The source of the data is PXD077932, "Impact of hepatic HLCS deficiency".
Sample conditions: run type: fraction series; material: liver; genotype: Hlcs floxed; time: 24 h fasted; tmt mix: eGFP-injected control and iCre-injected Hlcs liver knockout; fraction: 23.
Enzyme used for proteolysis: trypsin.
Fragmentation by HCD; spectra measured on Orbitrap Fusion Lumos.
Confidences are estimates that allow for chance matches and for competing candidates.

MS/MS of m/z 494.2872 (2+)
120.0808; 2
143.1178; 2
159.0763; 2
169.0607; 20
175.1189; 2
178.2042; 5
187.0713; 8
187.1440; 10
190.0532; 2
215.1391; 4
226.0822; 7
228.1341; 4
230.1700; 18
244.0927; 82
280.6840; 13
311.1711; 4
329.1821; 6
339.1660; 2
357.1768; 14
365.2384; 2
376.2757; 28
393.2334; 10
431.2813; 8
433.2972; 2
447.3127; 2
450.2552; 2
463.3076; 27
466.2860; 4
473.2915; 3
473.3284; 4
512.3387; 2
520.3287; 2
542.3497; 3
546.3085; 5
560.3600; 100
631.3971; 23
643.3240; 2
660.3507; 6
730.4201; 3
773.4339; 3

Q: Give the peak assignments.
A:
y1: 376.2757
y2: 463.3076
y3: 560.3600
y4: 631.3971
b2: 187.0713
b3: 244.0927
b4: 357.1768
y3-H2O: 542.3497
b2-H2O: 169.0607
b3-H2O: 226.0822
b4-H2O: 339.1660
a2: 159.0763
a4: 329.1821
int(GGL): 228.1341
intact tag: 230.1700

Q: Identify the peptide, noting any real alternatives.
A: [Acetyl]-SGGLAPSK[TMT6plex], 99%

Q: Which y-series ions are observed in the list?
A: y1, y2, y3 and y4.

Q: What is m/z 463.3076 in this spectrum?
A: For m/z 463.3076, the assignment is y2: the last 2 residues (SK), charge 1+.